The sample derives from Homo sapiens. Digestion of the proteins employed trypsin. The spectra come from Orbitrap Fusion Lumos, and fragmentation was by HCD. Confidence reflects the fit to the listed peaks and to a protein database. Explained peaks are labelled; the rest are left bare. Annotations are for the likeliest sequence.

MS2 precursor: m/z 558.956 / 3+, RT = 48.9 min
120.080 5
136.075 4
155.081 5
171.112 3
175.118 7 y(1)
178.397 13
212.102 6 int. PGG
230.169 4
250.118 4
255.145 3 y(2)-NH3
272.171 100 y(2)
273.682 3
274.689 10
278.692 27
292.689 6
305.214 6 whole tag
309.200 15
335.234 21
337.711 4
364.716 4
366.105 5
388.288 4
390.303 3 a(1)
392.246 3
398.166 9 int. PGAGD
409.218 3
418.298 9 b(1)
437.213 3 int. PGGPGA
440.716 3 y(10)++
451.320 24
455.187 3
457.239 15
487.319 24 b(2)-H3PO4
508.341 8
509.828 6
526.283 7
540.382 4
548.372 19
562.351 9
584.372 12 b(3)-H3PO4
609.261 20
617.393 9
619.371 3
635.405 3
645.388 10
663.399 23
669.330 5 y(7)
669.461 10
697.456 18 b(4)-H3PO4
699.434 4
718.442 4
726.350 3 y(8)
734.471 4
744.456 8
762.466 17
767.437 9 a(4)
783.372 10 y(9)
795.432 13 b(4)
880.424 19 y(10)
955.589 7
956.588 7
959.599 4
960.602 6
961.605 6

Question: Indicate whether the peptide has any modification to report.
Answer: Yes. The peptide carries the following: a TMTpro tag on the N-terminus and phosphorylation on S2.

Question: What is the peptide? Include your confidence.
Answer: (+304.21)-LS(+79.97)PLPGGPGAGDPR
Match confidence: secure, 99%
Close rivals: none

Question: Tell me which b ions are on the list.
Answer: b1 and b4.

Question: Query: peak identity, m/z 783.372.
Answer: Peak at m/z 783.372, assigned y(9): the last 9 residues (GGPGAGDPR), charge 1+.

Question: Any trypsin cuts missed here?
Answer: No, none.